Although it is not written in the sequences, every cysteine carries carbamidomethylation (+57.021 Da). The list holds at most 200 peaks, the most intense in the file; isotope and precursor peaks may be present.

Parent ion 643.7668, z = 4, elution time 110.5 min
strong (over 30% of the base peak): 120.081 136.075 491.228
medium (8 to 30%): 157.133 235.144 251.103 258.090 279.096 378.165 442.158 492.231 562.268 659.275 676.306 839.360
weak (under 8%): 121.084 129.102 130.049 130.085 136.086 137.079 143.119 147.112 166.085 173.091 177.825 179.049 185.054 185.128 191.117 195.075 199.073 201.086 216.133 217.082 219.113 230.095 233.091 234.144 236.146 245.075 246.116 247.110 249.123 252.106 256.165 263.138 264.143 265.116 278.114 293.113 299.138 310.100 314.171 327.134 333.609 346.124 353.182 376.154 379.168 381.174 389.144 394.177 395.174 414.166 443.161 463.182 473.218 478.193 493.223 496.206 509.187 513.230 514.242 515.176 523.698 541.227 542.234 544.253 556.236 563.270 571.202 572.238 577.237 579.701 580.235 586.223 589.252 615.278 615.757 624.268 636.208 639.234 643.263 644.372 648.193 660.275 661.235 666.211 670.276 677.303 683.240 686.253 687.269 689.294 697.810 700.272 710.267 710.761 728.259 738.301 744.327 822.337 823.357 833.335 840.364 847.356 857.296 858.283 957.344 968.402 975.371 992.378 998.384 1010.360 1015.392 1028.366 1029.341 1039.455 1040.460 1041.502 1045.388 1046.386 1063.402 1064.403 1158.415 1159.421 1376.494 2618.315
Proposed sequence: VYDYYETDEFAIAEYNAPCSK with an aluminium ion in place of three protons (+23.958 Da); the site is not settled (0.90)
Protein match: Alpha-2-macroglobulin (A2M, P01023); Location: 1449-1469; Observed mass: 2571.038 Da
Assigned peaks:
  136.075 imm Y
  491.228 y4+
  120.081 imm F
  235.144 a2+
  378.165 b3+
  676.306 y6+
  492.231 y4+ isotope
  562.268 y5+
  258.090 int PC
  251.103 int YD-CO
  839.360 y7+
  442.158 int YDY
  279.096 int YD
  659.275 y6-NH3+
  157.133 int AI-CO
  541.227 b4+
  394.177 y3+
  217.082 int TD
  263.138 b2+
  137.079 imm Y isotope
  185.128 int AI
  513.230 a4+
  234.144 y2+
  293.113 int YE
  245.075 int DE
  379.168 b3+ isotope
  1063.402 y9+
  129.102 y1-H2O+
  246.116 y4++
  230.095 int PC-CO
  840.364 y7+ isotope
  1046.386 y9-NH3+
  299.138 int YY-CO
  615.757 y11-NH3++
  147.112 y1+
  278.114 int YN
  219.113 int FA
  121.084 imm F isotope
  443.161 int YDY isotope
  563.270 y5+ isotope
  463.182 int DEFA
  473.218 y4-H2O+
  327.134 int YY
  1045.388 y9-H2O+
  580.235 y10-NH3++
  660.275 y6-NH3+ isotope
  822.337 y7-NH3+
  542.234 b4+ isotope
  1064.403 y9+ isotope
  624.268 y11++
  833.335 b6+
  509.187 int YETD
  265.116 int YE-CO
  689.294 y12-NH3++
  236.146 a2+ isotope
  697.810 y12++
  346.124 int ETD
  571.202 int DYYE
  191.117 int FA-CO
  252.106 int YD-CO isotope
  992.378 y8+
  544.253 y5-H2O+
  523.698 y9-NH3++
  216.133 y2-H2O+
  199.073 int TD-H2O
  130.085 y1-NH3+
  264.143 b2+ isotope
  256.165 int AIA

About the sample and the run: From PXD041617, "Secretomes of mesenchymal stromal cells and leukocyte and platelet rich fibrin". Organism(s): Homo sapiens. Sample conditions: material: L-PRF conditioned medium; extract: conditioned medium, 3 kDa ultrafiltration. Proteins were subjected to digestion with trypsin. Mass spectrometer LTQ Orbitrap Elite, fragmentation HCD.